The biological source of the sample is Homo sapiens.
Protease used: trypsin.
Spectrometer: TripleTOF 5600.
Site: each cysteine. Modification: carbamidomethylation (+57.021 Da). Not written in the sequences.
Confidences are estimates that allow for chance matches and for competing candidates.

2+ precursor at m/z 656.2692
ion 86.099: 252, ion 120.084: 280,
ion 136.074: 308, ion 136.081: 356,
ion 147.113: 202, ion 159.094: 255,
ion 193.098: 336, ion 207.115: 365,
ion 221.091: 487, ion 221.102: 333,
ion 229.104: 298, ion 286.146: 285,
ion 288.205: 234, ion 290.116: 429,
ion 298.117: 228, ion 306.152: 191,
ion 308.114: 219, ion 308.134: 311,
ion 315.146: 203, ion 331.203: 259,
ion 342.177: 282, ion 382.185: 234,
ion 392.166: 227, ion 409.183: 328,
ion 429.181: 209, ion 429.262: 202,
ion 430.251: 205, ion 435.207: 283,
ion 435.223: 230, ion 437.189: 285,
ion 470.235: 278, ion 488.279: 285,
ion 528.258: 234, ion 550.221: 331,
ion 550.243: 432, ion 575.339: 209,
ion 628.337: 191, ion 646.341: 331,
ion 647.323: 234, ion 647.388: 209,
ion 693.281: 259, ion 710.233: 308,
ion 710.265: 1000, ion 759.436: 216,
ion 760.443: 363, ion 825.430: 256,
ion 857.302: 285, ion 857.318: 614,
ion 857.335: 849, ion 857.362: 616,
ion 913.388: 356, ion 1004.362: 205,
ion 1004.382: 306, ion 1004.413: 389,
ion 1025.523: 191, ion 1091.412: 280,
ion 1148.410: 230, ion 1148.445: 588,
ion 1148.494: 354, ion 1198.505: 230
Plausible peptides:
* YGSFFCDCGAK [0.90]
Mods: only the fixed ones
Formula: C57H78N14O18S2
Bond coverage: 8 of 10
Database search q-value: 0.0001
From protein: E3 ubiquitin-protein ligase UBR4 (UBR4, Q5T4S7)
Residues: 1709-1719
Organism: Homo sapiens
Neutral mass: 1310.524 Da
Order taken from the database: C8-A10
Fragment matches: imm Y (136.074); y_1 (147.113); a_2 (193.098); b_2 (221.091); b_3-H2O (290.116); y_4 (435.207); b_4-H2O (437.189); y_5 (550.221); y_6 (710.265); y_7 (857.335); y_8 (1004.382); y_9 (1091.412); y_10 (1148.445)